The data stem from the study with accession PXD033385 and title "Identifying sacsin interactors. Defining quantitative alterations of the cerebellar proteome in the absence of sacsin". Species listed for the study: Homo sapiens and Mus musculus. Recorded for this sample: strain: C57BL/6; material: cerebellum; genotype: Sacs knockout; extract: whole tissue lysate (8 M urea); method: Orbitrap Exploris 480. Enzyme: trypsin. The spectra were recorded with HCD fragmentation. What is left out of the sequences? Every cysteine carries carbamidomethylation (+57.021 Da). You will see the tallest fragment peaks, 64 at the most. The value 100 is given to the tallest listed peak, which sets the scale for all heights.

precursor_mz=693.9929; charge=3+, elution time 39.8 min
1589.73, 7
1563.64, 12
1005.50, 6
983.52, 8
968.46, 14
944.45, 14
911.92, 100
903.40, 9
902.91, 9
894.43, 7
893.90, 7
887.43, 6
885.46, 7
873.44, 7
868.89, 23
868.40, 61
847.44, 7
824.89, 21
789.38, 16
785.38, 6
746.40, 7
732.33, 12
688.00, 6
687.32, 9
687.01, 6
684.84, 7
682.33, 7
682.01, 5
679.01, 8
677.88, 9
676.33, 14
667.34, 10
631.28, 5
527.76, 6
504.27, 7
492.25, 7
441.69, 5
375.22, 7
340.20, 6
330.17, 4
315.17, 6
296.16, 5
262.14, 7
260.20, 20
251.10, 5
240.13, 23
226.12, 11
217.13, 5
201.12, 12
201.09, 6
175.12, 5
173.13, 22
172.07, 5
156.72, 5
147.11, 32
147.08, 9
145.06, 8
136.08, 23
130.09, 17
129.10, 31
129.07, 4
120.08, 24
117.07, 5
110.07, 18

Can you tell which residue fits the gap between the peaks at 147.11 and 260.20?
Between the peaks lies a gap of 113.09, matching leucine or isoleucine (L/I), for which the residue mass is 113.08.

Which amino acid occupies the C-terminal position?
Residue: lysine (K).

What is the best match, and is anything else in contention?
GSLSSAEDRGDASTLEEDLK, 0.99

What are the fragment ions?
{"a2": 117.07, "y1-H2O": 129.10, "y1-NH3": 130.09, "b2": 145.06, "y1": 147.11, "int(SL-CO)": 173.13, "int(AE)": 201.09, "int(SL)": 201.12, "b3-H2O": 240.13, "y2": 260.20, "y3": 375.22, "y4": 504.27, "y12^2": 667.34, "prec-H2O^3": 688.00, "y6": 746.40, "y14^2": 789.38, "y15^2": 824.89, "y7": 847.44, "y16^2": 868.40, "y17-H2O^2": 902.91, "y17-NH3^2": 903.40, "y17^2": 911.92, "y18^2": 968.46, "y9": 1005.50}

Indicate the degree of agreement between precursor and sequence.
Calculation gives m/z 693.9941, hence an error of -1.7 ppm.

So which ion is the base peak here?
m/z 911.92, ion y17^2, the last 17 residues (SSAEDRGDASTLEEDLK), charge 2+.